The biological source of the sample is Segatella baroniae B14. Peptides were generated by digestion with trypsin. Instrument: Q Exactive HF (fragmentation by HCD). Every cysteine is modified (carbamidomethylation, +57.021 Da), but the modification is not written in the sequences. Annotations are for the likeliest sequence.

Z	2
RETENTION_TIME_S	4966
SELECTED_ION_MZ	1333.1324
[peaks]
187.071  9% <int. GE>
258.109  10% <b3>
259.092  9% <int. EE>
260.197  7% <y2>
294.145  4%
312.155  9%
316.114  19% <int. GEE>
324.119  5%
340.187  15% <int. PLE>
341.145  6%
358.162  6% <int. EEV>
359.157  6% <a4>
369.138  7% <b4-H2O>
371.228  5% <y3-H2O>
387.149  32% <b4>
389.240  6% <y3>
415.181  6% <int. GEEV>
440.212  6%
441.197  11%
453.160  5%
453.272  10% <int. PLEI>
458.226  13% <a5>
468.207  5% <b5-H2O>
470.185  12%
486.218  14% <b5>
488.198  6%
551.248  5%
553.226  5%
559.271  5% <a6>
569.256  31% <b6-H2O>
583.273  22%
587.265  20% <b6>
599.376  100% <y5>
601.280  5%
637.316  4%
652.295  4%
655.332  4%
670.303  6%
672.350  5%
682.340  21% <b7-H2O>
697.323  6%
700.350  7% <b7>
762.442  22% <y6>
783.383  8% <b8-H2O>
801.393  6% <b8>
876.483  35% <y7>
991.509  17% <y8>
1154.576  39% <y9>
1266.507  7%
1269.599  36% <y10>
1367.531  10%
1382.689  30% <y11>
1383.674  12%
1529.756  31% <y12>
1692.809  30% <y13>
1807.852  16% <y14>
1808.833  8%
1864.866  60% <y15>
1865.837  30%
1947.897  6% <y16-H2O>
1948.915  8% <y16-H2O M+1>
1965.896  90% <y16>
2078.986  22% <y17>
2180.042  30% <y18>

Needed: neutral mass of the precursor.
The calculation (m/z − 1.00728) × 2 returns 2664.250 Da.

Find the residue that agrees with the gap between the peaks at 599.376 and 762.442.
Observed difference: 163.066. Matching residue: tyrosine (Y). Residue mass: 163.063.

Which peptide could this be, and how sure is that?
1. AGEEVTITGDYFLDYDNYPLEIK | 99%

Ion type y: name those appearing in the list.
y2, y3, y5, y6, y7, y8, y9, y10, y11, y12, y13, y14, y15, y16, y17 and y18.

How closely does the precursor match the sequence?
+0.7 ppm, based on a calculated m/z of 1333.1314.

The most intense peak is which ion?
m/z 599.376, ion y5, the last 5 residues (PLEIK), charge 1+.

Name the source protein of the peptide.
Putative lipoprotein (PBR_0365, D8DY16), residues 145 to 167.